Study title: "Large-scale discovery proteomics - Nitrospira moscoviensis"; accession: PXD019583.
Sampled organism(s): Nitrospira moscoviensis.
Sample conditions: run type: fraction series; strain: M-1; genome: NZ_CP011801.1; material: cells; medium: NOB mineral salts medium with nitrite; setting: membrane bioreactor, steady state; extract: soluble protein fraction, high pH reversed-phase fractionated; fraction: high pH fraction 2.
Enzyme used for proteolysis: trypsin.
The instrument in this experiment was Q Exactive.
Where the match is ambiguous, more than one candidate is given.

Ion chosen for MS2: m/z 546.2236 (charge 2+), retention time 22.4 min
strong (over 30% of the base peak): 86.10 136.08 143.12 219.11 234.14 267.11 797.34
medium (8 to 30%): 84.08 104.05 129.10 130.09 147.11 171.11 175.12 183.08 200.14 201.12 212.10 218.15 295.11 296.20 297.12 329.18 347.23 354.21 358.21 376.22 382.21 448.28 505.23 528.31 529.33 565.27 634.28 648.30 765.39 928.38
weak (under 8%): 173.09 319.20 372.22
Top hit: YMYEESNR (0.99)
Molecular formula: C46H66N12O17S; Theoretical neutral mass: 1090.4390 Da; Error: -5.8 ppm; Explained intensity: 35%; Bonds covered: 5 of 7; Protein's organism: Nitrospira moscoviensis; Stretches of unproven order: E5-N7
Fragment assignments:
| m/z | ion |
|---|---|
| 175.12 | y1 |
| 505.23 | y4 |
| 634.28 | y5 |
| 797.34 | y6 |
| 928.38 | y7 |
| 295.11 | b2 |
| 267.11 | a2 |
| 104.05 | imm(M) |
| 136.08 | imm(Y) |